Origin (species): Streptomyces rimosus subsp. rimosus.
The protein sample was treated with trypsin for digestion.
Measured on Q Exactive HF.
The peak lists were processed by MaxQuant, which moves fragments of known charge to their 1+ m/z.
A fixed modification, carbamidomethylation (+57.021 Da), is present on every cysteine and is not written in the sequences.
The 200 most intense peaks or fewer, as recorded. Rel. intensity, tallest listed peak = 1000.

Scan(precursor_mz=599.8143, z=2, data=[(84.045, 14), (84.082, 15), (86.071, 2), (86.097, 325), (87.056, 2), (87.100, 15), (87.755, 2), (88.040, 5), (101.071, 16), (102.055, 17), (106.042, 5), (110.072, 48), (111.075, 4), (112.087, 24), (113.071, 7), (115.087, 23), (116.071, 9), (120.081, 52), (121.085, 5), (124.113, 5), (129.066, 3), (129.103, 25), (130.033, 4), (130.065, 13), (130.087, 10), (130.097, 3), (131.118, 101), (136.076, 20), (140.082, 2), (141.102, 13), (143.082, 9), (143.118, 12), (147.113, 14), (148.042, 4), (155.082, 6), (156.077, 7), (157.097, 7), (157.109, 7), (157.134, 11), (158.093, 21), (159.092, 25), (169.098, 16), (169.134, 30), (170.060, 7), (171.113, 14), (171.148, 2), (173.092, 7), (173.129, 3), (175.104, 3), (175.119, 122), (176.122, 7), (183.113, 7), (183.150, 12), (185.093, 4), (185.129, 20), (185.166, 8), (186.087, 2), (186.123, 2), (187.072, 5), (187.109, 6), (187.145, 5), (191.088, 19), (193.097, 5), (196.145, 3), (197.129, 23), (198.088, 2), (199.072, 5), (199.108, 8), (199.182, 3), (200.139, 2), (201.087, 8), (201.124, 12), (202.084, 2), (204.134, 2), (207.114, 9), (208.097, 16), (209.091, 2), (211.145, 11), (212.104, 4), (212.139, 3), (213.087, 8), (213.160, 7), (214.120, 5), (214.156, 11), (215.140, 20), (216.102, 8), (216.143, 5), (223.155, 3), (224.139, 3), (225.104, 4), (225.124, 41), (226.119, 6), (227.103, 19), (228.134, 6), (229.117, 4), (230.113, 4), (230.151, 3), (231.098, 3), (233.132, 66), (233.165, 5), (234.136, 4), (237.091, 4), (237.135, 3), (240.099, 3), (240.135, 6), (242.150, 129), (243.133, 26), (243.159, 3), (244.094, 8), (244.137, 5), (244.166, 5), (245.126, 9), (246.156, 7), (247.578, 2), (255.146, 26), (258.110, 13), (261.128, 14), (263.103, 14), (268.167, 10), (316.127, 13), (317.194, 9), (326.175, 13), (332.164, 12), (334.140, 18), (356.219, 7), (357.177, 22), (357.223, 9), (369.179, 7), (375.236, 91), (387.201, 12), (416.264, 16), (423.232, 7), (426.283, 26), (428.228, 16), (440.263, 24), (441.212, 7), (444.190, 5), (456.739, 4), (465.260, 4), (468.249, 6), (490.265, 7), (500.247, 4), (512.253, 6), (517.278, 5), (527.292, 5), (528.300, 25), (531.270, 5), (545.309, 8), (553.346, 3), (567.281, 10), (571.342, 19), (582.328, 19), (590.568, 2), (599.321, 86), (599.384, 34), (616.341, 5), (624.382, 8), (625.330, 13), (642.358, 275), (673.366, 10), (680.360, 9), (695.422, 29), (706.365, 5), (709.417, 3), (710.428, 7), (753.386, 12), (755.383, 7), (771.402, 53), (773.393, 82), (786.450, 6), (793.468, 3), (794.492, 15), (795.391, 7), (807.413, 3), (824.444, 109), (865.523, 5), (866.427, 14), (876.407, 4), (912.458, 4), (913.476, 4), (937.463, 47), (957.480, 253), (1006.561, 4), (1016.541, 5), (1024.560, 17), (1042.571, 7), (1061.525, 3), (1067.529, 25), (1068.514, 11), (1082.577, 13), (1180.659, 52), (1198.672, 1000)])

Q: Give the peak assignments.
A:
ion	m/z
y1	175.119
y2	246.156
y3	317.194
y4	416.264
y5	545.309
y6	642.358
y7	771.402
y8	957.480
b2	242.150
b3	428.228
y1-H2O	157.109
y1-NH3	158.093
y5-H2O	527.292
y6-NH3	625.330
y7-H2O	753.386
y9-H2O	1067.529
y9-NH3	1068.514
b2-H2O	224.139
b2-NH3	225.124
a2	214.156
internal QWE	444.190
internal PEVAA	468.249
immonium E-H2O	84.045
immonium L/I	86.097
immonium Q	101.071
immonium E	102.055
immonium R-NH3	112.087
immonium W	159.092
immonium L/I M+1	87.100
y1 M+1	176.122

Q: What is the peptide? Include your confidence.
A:
1. LQWEPEVAAR	99%

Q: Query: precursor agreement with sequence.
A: Theoretical m/z 599.8144; mass error -0.1 ppm.

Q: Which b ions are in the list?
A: b2 and b3.